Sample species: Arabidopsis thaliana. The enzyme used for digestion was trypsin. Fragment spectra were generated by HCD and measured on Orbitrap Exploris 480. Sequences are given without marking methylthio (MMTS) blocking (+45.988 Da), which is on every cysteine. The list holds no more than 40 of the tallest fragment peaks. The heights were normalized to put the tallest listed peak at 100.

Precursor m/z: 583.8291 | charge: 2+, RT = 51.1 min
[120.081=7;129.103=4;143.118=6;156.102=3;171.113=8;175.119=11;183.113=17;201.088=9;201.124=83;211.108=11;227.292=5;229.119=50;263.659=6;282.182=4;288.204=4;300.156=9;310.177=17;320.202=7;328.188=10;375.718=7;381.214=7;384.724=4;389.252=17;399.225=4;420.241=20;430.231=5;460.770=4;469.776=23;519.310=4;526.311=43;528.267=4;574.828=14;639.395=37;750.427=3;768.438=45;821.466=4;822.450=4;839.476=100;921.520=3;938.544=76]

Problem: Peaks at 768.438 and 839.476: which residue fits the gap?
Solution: The match is alanine (A): gap 71.038, residue mass 71.037.

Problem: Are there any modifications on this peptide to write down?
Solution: No.

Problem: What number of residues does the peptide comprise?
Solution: Its length is 10 residues.

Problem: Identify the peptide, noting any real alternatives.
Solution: EVVAEIHTLR
Certainty: very strong, 99%
Lower-ranked matches: none

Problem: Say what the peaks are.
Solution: 175.119 [y1]; 288.204 [y2]; 389.252 [y3]; 526.311 [y4]; 639.395 [y5]; 320.202 [y5^2]; 768.438 [y6]; 384.724 [y6^2]; 839.476 [y7]; 420.241 [y7^2]; 938.544 [y8]; 469.776 [y8^2]; 519.310 [y9^2]; 229.119 [b2]; 328.188 [b3]; 399.225 [b4]; 528.267 [b5]; 750.427 [y6-H2O]; 375.718 [y6-H2O^2]; 821.466 [y7-H2O]; 822.450 [y7-NH3]; 921.520 [y8-NH3]; 460.770 [y8-H2O^2]; 211.108 [b2-H2O]; 310.177 [b3-H2O]; 381.214 [b4-H2O]; 201.124 [a2]; 574.828 [parent-H2O^2]; 143.118 [VA-CO internal]; 171.113 [VA internal]; 201.088 [AE internal]; 300.156 [VAE internal]

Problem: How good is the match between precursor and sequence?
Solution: That is an error of -1.6 ppm, since the calculated m/z is 583.8300.

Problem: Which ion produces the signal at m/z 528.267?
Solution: The ion b5 accounts for m/z 528.267: the first 5 residues (EVVAE), charge 1+.

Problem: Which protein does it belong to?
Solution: Acetyl-CoA carboxylase 1 (ACC1, Q38970), residues 626 to 635 (not unique: other genes encoding it, 8).